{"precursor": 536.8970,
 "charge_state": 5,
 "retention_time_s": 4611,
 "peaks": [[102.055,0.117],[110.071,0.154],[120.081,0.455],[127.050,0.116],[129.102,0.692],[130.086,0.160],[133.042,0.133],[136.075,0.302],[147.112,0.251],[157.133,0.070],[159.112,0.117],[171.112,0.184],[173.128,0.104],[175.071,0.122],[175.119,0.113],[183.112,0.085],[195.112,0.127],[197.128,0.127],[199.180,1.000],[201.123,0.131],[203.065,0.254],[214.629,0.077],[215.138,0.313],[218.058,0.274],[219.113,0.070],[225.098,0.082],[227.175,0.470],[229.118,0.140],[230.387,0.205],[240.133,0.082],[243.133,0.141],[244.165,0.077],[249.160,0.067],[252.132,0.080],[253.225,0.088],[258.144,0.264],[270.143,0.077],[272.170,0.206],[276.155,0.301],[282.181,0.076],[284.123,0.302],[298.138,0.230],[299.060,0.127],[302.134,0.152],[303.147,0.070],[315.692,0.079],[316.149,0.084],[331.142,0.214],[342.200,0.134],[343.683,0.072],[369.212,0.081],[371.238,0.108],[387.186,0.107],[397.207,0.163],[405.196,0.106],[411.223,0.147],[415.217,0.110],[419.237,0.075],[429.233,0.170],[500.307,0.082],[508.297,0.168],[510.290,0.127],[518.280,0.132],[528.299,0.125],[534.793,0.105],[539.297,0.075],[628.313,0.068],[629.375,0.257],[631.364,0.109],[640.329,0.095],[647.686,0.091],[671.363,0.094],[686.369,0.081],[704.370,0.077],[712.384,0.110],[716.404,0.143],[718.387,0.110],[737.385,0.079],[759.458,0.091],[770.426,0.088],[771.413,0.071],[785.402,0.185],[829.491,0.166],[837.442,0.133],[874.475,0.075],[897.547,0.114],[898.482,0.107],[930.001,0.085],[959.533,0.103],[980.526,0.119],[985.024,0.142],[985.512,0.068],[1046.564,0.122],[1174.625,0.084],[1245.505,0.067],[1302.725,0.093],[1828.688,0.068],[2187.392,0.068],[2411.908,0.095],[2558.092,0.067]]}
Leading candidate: LLDSVPPTAISHFKQSAEKLIEEK (confidence 0.99)
Chemical formula: C121H198N30O38
Intensity explained: 47%
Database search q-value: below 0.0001
Protein: Nucleolar RNA helicase 2 (DDX21, Q9NR30)
Protein positions: 582-605
Precursor neutral mass: 2679.449 Da
Stretches of unproven order: P6-I10, S11-F13, A17-E18
Annotated peaks:
102.055 imm. E
110.071 imm. H
120.081 imm. F
129.102 y1-H2O
130.086 y1-NH3
147.112 y1
199.180 a2
227.175 b2
252.132 internal PTA-H2O
258.144 y2-H2O
270.143 internal PTA
276.155 y2
284.123 internal DSV-H2O
298.138 internal LDS-H2O
302.134 internal DSV
316.149 internal LDS
342.200 b3
387.186 y3-H2O
405.196 y3
411.223 b4-H2O
415.217 internal LDSV
429.233 b4
500.307 a5
510.290 b5-H2O
518.280 y4
528.299 b5
631.364 y5
718.387 y19³⁺
759.458 y6
837.442 y14²⁺
959.533 y8
1046.564 y9
1174.625 y10
1302.725 y11

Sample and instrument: The sample analysed here came from Homo sapiens. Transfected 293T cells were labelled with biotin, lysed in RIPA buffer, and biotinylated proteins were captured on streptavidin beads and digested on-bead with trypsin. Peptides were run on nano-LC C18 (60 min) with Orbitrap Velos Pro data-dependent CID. Sample details: strain: HEK293T; material: cells, streptavidin pull-down of biotinylated proteins; treatment: biotin; dose: 500 µM biotin; time: 3 h biotin labelling; medium: DMEM with 10% fetal bovine serum. Proteins were subjected to digestion with trypsin. How were the spectra acquired? On LTQ Orbitrap Velos, using HCD.